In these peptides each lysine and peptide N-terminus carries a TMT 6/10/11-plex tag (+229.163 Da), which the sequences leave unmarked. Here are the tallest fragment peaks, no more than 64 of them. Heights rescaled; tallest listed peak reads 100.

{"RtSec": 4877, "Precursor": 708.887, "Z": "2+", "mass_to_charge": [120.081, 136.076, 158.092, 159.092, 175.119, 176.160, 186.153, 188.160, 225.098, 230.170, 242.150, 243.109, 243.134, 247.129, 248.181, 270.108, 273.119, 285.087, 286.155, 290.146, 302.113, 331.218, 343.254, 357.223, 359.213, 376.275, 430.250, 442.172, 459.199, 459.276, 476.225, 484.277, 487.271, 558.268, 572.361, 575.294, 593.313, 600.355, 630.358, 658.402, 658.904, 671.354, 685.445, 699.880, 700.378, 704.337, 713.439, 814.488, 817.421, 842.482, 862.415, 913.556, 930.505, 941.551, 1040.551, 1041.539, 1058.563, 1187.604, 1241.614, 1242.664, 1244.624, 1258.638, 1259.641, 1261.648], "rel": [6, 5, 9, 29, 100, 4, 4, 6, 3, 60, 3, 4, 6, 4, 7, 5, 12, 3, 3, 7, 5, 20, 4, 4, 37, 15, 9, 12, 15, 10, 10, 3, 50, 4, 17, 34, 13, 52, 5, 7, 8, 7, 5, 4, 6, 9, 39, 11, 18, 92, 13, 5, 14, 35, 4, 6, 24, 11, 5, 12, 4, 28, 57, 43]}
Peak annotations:
* 175.119 = y1 +R
* 290.146 = y2 +D
* 476.225 = y3 +W
* 575.294 = y4 +V
* 704.337 = y5 +E
* 817.421 = y6 +L
* 930.505 = y7 +I
* 1058.563 = y8 +Q
* 359.213 = b1 +E
* 487.271 = b2 +Q
* 600.355 = b3 +I
* 713.439 = b4 +L
* 842.482 = b5 +E
* 941.551 = b6 +V
* 1242.664 = b8 +WD
* 158.092 = y1-NH3
* 273.119 = y2-NH3
* 459.199 = y3-NH3
* 558.268 = y4-NH3
* 1040.551 = y8-H2O
* 1041.539 = y8-NH3
* 331.218 = a1
* 459.276 = a2
* 572.361 = a3
* 685.445 = a4
* 814.488 = a5
* 913.556 = a6
* 699.880 = parent-H2O 2+
* 700.378 = parent-NH3 2+
* 242.150 = internal-QI
* 243.134 = internal-LE
* 286.155 = internal-VW
* 302.113 = internal-WD
* 484.277 = internal-QILE
* 159.092 = imm. W
* 230.170 = intact tag
Candidates:
* EQILEVWDR, probability 99%
Chemical formula: C61[13C]4H102N15[15N]O19
Theoretical neutral mass: 1415.7612 Da
Explained intensity: 72%
Cleavages seen: 8 of 8
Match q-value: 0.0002
Stretches of unproven order: none

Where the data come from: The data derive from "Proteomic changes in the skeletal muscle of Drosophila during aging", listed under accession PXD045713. The sample was taken from Drosophila melanogaster. Sample details: run type: fraction series; strain: w1118; material: thorax (skeletal muscle), male; mixed conditions: age 1 week and 8 weeks; fraction: 13. The peptides result from digestion with trypsin. Precursors were fragmented using HCD; instrument: Orbitrap Fusion.